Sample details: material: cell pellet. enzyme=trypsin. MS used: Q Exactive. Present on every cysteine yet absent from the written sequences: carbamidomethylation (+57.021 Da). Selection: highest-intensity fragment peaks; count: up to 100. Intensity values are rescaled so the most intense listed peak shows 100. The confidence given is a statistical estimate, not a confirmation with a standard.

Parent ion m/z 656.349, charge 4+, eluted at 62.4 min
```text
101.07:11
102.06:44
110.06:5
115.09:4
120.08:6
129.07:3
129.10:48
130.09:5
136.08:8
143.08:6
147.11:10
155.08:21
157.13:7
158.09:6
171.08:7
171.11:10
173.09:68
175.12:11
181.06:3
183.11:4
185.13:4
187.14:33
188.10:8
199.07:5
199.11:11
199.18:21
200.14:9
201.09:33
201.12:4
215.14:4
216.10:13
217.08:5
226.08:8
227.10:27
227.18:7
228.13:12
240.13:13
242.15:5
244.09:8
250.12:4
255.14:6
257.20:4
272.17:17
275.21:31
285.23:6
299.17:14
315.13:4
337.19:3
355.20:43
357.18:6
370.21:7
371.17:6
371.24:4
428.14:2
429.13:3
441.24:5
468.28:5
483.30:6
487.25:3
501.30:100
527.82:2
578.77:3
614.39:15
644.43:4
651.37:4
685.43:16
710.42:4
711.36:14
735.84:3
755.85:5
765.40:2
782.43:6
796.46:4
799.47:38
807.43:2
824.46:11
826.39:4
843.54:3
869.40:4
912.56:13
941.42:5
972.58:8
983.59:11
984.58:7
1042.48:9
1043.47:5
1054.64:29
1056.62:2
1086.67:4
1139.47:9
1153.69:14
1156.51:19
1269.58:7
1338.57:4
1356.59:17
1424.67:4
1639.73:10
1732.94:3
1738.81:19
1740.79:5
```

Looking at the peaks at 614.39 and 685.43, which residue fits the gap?
A gap of 71.04 fits alanine (A), residue mass 71.04.

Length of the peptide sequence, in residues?
Peptide length = 24 residues.

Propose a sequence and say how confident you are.
* AENTDDPEKLENIVAAINALPEKK (high, 99%)

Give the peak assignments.
147.11 y1 | 275.21 y2 | 501.30 y4 | 614.39 y5 | 685.43 y6 | 799.47 y7 | 912.56 y8 | 983.59 y9 | 1054.64 y10 | 527.82 y10++ | 1153.69 y11 | 201.09 b2 | 315.13 b3 | 1356.59 b12 | 129.10 y1-H2O | 130.09 y1-NH3 | 257.20 y2-H2O | 483.30 y4-H2O | 242.15 y4-H2O++ | 1338.57 b12-H2O | 173.09 a2 | 299.17 int. AIN | 337.19 int. PEK-H2O | 355.20 int. PEK | 357.18 int. LEN | 370.21 int. AAIN | 468.28 int. PEKL | 102.06 imm(E)

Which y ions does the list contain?
y1, y2, y4, y5, y6, y7, y8, y9, y10 and y11.

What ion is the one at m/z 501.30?
The signal at m/z 501.30 corresponds to y4, namely the last 4 residues (PEKK), charge 1+.

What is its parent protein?
UDP-N-acetylglucosamine 2-epimerase (Non-hydrolyzing) (FUT82_08550, A0A0B7GTV6, Treponema phagedenis), residues 211 to 234.